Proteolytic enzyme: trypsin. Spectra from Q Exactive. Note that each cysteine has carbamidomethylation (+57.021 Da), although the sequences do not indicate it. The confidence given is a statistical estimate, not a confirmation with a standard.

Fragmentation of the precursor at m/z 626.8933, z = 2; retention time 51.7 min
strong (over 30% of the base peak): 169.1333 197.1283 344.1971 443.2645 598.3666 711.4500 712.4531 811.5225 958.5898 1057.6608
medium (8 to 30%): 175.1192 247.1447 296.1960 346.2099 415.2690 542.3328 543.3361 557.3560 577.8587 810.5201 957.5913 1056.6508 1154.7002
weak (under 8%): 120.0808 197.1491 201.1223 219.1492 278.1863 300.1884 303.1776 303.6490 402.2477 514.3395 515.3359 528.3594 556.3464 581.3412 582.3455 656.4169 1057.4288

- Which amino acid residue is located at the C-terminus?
  R = arginine.

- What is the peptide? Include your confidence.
  VPVFVIPVVAGR, 0.99

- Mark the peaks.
  598.37: y6+
197.13: b2+
169.13: a2+
443.26: b4+
344.20: internal PVF
711.45: y7+
810.52: y8+
957.59: y9+
415.27: a4+
296.20: b3+
247.14: internal VF
1056.65: y10+
542.33: b5+
346.21: internal VFV
175.12: y1+
219.15: internal VF-CO
556.35: internal PVFVI
120.08: F immonium
581.34: y6-NH3+
514.34: a5+
278.19: b3-H2O+
402.25: y4+
303.18: y3+

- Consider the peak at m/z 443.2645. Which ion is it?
  m/z 443.2645: b4+, the first 4 residues (VPVF), charge 1+.